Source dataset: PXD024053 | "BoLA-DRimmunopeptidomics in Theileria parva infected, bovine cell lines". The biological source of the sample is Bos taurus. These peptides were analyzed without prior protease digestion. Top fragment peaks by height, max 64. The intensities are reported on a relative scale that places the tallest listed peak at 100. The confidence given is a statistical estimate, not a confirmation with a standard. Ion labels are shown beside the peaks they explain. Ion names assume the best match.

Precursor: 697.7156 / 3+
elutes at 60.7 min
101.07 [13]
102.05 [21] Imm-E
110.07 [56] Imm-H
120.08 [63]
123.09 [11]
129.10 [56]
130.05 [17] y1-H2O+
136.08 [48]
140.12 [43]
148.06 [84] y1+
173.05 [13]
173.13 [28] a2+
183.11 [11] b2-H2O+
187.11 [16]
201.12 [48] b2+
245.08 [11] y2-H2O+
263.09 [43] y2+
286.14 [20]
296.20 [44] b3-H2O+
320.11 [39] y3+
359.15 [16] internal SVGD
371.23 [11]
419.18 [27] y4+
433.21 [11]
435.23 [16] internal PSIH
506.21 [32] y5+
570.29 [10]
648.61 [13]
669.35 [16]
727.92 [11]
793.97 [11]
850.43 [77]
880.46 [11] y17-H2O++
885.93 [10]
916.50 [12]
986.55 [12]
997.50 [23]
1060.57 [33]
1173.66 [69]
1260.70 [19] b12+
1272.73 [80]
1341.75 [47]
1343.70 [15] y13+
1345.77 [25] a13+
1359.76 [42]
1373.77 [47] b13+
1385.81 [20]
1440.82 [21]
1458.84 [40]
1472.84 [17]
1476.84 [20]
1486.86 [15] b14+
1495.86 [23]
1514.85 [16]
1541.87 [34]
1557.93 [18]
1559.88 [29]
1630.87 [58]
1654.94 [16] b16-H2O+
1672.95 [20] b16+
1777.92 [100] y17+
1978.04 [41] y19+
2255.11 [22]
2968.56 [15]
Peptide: LSLPSIHPAKSELIVSVGDE (99%)
Modified residues: none
Molecular formula: C93H155N23O31
Monoisotopic mass: 2090.1259 Da
Precursor error: -0.5 ppm
Matched intensity: 42%
Bonds covered: 12 of 19
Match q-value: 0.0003
From protein: Mast/stem cell growth factor receptor Kit (KIT, P43481)
Residues: 34-53
Taxon: Bos taurus
Neutral mass: 2090.125 Da